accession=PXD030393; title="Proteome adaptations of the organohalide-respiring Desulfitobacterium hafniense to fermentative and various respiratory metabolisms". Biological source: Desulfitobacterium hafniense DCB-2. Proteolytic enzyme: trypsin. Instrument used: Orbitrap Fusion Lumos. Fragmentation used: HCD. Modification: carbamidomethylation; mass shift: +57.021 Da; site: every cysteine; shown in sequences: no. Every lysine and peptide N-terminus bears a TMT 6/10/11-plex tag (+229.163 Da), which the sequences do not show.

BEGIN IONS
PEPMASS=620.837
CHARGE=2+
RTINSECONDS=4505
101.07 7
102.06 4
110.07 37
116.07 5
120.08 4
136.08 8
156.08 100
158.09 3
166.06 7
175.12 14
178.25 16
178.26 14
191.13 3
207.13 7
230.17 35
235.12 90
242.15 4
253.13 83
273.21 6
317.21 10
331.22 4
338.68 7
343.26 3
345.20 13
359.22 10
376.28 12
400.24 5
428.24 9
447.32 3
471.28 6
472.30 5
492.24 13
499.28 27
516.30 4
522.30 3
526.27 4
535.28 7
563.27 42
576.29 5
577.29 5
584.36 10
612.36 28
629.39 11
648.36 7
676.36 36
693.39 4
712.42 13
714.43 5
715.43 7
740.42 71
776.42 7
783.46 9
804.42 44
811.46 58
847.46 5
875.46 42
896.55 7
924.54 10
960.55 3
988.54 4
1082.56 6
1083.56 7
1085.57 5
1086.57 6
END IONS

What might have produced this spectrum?
DM(+15.99)ALQALPH
Match confidence: 99%
Runners-up: none found

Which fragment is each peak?
156.08  y1
253.13  y2
345.20  b1
492.24  b2
563.27  b3
676.36  b4
804.42  b5
875.46  b6
988.54  b7
235.12  y2-18
428.24  b2-64
499.28  b3-64
612.36  b4-64
740.42  b5-64
811.46  b6-64
924.54  b7-64
317.21  a1
535.28  a3
648.36  a4
776.42  a5
847.46  a6
960.55  a7
242.15  int LQ
101.07  Imm-Q
110.07  Imm-H
230.17  cleaved tag

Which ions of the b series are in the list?
b1, b2, b3, b4, b5, b6 and b7.

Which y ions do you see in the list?
y1 and y2.

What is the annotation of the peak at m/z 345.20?
You are looking at b1 at m/z 345.20, which corresponds to the first residue (D), charge 1+.

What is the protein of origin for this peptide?
Threonine synthase (Dhaf_3053, B8G015), residues 109 to 117.